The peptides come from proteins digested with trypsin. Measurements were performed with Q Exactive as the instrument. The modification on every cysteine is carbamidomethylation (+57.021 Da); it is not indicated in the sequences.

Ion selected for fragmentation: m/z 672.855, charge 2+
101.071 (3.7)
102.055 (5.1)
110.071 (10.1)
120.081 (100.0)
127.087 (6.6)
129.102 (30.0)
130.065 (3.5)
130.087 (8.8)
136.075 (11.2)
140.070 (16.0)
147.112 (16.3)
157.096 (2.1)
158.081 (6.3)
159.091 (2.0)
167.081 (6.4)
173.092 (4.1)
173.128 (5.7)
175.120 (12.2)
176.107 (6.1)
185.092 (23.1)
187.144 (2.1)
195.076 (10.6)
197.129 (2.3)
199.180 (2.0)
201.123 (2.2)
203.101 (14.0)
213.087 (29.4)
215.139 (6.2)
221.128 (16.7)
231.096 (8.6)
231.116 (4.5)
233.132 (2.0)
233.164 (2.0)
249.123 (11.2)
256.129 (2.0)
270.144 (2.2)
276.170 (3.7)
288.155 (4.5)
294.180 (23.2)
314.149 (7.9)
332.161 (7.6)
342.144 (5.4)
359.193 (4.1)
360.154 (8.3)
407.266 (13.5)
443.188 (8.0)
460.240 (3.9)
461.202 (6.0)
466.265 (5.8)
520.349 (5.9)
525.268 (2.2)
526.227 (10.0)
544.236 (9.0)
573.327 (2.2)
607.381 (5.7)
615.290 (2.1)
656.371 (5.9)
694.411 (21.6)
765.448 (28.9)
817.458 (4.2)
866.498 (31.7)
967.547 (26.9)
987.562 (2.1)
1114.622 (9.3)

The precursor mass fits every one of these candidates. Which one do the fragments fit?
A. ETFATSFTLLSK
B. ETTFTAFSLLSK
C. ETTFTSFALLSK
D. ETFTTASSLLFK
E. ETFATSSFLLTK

Select D (ETFTTASSLLFK). In terms of matched b and y ions, the counts are 4 for A, 6 for B, 5 for C, 11 for D and 4 for E.

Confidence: almost certain
Ions assigned: 102.055 a(1); 120.081 immonium F; 129.102 y(1)-18; 130.087 y(1)-17; 147.112 y(1); 173.092 TA internal; 173.128 SL-28 internal; 201.123 SL internal; 203.101 a(2); 213.087 b(2)-18; 221.128 TF-28 internal; 231.096 b(2); 249.123 TF internal; 270.144 SSL-18 internal; 276.170 y(2)-18; 288.155 SSL internal; 294.180 y(2); 359.193 ASSL internal; 360.154 b(3)-18; 407.266 y(3); 461.202 b(4)-18; 520.349 y(4); 607.381 y(5); 694.411 y(6); 765.448 y(7); 866.498 y(8); 967.547 y(9); 1114.622 y(10)